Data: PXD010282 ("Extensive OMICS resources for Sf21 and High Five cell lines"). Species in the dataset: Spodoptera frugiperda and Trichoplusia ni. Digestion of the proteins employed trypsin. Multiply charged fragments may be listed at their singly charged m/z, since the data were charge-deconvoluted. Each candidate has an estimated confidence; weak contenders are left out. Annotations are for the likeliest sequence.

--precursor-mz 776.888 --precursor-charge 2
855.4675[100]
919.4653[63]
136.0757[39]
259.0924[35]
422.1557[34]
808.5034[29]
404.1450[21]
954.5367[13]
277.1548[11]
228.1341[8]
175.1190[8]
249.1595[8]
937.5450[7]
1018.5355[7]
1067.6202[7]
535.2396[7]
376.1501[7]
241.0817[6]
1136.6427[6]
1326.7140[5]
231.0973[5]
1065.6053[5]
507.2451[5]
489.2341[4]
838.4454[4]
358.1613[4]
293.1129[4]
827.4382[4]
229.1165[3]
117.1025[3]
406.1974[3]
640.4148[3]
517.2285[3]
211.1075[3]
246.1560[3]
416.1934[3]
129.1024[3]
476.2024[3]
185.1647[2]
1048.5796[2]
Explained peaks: 175.1190 is y1, 246.1560 is y2, 919.4653 is y8, 1018.5355 is y9, 259.0924 is b2, 422.1557 is b3, 535.2396 is b4, 855.4675 is y8-CH4SO, 954.5367 is y9-CH4SO, 1067.6202 is y10-CH4SO, 241.0817 is b2-H2O, 404.1450 is b3-H2O, 517.2285 is b4-H2O, 231.0973 is a2, 507.2451 is a4, 249.1595 is internal-YL-CO, 277.1548 is internal-YL, 293.1129 is internal-EY, 406.1974 is internal-EYL, 136.0757 is immonium Y
Possible identities:
- EEYLVPTSLM[Oxidation]QAR (firm)
Modifications: oxidation on M10 | Chemical formula: C67H109N17O23S | Matched intensity: 78% | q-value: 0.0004 | Order taken from the database: P6-Q11